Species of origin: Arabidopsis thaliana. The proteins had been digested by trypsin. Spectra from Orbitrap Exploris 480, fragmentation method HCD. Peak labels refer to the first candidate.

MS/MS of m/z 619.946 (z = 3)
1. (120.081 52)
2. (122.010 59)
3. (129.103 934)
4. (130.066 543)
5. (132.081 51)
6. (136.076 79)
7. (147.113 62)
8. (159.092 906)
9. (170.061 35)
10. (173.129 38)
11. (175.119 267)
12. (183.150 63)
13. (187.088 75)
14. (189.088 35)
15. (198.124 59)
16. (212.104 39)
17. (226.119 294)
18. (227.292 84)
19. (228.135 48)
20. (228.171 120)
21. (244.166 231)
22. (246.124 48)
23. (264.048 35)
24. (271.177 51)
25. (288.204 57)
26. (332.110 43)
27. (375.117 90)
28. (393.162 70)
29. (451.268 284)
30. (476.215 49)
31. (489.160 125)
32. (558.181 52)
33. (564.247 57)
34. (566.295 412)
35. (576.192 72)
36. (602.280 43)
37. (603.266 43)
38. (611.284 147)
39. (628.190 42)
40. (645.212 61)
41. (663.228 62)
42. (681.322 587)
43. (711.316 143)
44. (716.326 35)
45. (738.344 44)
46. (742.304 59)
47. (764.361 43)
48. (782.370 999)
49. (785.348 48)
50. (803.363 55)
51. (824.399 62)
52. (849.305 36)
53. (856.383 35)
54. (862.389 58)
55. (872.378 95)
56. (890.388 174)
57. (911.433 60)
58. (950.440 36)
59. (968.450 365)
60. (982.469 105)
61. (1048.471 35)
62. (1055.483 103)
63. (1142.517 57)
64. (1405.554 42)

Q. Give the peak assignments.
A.
m/z 175.12: y1
m/z 288.20: y2
m/z 451.27: y3
m/z 566.30: y4
m/z 681.32: y5
m/z 782.37: y6
m/z 968.45: y7
m/z 1055.48: y8
m/z 1142.52: y9
m/z 1405.55: y11
m/z 228.17: b2
m/z 602.28: b5
m/z 716.33: b6
m/z 803.36: b7
m/z 890.39: b8
m/z 271.18: y2-NH3
m/z 764.36: y6-H2O
m/z 950.44: y7-H2O
m/z 476.22: y7-NH3++
m/z 785.35: b7-H2O
m/z 872.38: b8-H2O
m/z 862.39: a8
m/z 198.12: int. PQ-CO
m/z 226.12: int. PQ
m/z 264.05: int. C(mmts)N
m/z 332.11: int. TDD
m/z 375.12: int. PQC(mmts)
m/z 489.16: int. PQC(mmts)N
m/z 576.19: int. PQC(mmts)NS
m/z 663.23: int. PQC(mmts)NSS
m/z 136.08: imm Y
m/z 159.09: imm W

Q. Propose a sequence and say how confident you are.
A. KVPQC(mmts)NSSWTDDYIR
Confidence: 99%
Close rivals: -

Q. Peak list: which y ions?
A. y1, y2, y3, y4, y5, y6, y7, y8, y9 and y11.

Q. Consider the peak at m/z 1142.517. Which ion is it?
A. The signal at m/z 1142.517 corresponds to y9, namely the last 9 residues (SSWTDDYIR), charge 1+.

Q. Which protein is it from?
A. Dihydrolipoyllysine-residue acetyltransferase component 3 of pyruvate dehydrogenase complex, mitochondrial (At1g54220, Q5M729), residues 381 to 395 (shared; other genes: 1).